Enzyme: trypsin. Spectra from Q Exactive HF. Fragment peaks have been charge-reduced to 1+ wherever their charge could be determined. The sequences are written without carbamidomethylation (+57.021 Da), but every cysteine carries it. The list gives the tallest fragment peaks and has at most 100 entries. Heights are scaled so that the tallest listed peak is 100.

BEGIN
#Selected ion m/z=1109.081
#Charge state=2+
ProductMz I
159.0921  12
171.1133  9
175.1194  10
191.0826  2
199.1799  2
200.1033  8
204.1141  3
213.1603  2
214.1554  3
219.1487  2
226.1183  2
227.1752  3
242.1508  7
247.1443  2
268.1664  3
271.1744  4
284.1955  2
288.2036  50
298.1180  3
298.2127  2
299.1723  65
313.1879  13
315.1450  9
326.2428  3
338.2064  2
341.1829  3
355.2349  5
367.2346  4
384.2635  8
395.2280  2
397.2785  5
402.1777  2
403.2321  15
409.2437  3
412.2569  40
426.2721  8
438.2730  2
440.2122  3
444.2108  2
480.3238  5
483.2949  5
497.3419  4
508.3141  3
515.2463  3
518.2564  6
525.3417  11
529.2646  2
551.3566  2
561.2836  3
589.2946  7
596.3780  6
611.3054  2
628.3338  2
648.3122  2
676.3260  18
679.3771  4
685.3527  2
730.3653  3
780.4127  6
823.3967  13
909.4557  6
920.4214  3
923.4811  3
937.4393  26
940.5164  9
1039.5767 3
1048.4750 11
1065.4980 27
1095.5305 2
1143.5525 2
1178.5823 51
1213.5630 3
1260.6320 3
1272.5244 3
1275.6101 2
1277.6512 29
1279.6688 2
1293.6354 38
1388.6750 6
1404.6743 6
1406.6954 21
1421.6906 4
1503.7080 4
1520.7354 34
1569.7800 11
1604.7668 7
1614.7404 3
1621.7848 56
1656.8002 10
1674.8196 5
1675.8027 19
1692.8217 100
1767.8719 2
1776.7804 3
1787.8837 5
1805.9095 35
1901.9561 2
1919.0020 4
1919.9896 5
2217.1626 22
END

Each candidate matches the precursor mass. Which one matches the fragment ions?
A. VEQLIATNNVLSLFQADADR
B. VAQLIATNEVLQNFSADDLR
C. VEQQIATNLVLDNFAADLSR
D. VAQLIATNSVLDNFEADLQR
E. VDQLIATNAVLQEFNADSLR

Option: B; peptide: VAQLIATNEVLQNFSADDLR.

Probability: 99%
Fragment annotation:
175.12	y1
288.20	y2
403.23	y3
518.26	y4
589.29	y5
676.33	y6
823.40	y7
937.44	y8
1065.50	y9
1178.58	y10
1277.65	y11
1406.70	y12
1520.74	y13
1621.78	y14
1692.82	y15
1805.91	y16
1919.00	y17
171.11	b2
299.17	b3
412.26	b4
525.34	b5
596.38	b6
940.52	b9
1039.58	b10
920.42	y8-NH3
1048.48	y9-NH3
1260.63	y11-NH3
1388.68	y12-H2O
1503.71	y13-NH3
1604.77	y14-NH3
1674.82	y15-H2O
1675.80	y15-NH3
1787.88	y16-H2O
1901.96	y17-NH3
395.23	b4-NH3
508.31	b5-NH3
923.48	b9-NH3
271.17	a3
384.26	a4
497.34	a5
2217.16	parent
199.18	LI-CO internal
200.10	AQ internal
213.16	VL internal
214.16	QL-CO internal
227.18	LI internal
242.15	QL internal
298.21	LIA internal
313.19	AQL internal
355.23	QLI internal
426.27	AQLI internal
444.21	TNEV internal
1919.99	y17 13C